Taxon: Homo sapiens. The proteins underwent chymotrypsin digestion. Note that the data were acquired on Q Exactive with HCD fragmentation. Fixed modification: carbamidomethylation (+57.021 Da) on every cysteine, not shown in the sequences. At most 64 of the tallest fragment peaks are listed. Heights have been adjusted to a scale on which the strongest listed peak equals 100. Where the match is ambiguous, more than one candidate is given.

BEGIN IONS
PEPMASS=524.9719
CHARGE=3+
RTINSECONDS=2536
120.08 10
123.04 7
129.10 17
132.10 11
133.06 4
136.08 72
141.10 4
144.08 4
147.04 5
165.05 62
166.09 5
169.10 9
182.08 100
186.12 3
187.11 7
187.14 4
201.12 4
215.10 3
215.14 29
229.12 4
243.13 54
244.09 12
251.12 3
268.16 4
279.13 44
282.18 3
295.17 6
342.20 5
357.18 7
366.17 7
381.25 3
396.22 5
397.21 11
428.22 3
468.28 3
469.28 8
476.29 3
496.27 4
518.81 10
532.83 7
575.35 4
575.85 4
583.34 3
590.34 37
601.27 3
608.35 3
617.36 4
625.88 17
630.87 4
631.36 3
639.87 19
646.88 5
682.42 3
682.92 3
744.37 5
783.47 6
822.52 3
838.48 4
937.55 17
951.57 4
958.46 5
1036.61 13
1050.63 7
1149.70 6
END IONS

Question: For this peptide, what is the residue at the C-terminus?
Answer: Y, tyrosine.

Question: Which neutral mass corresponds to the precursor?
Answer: Using (m/z − 1.00728) × 3, the mass is 1571.894 Da.

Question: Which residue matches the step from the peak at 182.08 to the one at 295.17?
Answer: Between the peaks lies a gap of 113.09, matching leucine or isoleucine (L/I), for which the residue mass is 113.08.

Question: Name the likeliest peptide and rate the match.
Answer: LEVGKKQPALDVLY
Certainty: 99%

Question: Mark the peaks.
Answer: immonium Y 136.08, PA-CO internal 141.10, PA internal 169.10, y1 182.08, GK internal 186.12, DV-CO internal 187.11, EV-CO internal 201.12, DV internal 215.10, a2 215.14, EV internal 229.12, b2 243.13, PAL internal 282.18, y2 295.17, b3 342.20, PALD internal 397.21, b9++ 476.29, PALDV internal 496.27, b10++ 532.83, b11++ 590.34, b12-H2O++ 630.87, b12-NH3++ 631.36, b12++ 639.87, b7 783.47, b9 951.57

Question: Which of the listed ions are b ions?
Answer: b2, b3, b7, b9, b10, b11 and b12.

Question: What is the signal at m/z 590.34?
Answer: The ion at m/z 590.34 is b11++, corresponding to the first 11 residues (LEVGKKQPALD), charge 2+.

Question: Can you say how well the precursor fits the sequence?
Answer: By calculation the m/z is 524.9714, which means an error of +1.0 ppm.

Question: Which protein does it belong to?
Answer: Eukaryotic translation initiation factor 3 subunit A (EIF3A, Q14152), residues 19 to 32.